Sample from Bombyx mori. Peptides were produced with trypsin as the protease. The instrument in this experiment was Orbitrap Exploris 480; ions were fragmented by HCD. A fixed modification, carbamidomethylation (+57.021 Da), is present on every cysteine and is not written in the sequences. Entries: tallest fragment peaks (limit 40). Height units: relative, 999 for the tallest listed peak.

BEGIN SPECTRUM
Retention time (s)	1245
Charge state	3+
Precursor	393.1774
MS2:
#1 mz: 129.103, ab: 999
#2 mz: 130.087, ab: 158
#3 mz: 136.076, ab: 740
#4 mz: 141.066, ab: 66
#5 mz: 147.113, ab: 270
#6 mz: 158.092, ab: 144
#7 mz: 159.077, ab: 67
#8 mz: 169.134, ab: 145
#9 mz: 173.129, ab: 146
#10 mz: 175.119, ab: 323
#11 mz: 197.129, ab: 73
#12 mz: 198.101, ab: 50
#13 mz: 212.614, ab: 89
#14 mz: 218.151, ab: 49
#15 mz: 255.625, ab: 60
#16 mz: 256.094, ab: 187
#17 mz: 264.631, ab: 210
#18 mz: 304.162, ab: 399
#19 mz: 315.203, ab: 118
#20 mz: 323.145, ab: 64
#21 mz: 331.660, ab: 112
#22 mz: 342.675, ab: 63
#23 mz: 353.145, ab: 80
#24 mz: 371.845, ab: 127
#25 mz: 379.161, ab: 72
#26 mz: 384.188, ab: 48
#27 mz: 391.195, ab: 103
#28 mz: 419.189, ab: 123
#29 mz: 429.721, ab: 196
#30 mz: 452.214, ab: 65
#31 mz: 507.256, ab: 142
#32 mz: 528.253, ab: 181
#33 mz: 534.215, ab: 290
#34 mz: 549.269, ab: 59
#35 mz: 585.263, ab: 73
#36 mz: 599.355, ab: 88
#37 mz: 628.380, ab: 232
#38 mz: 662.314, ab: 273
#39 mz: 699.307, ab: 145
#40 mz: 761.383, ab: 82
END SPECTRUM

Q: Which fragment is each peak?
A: y2 at 304.16, y1 at 175.12, y4 at 534.22, y5 at 662.31, y7 2+ at 429.72, b3-CH4SO at 256.09, y1-NH3 at 158.09, p-CH4SO 3+ at 371.85, y3 at 419.19, y5 2+ at 331.66, y6 at 761.38, b4-CH4SO at 353.15, b2-CH4SO at 141.07, b5-CH4SO at 452.21, y5-NH3 2+ at 323.15

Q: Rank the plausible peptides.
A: M(+15.99)GDPVKDDER [99%]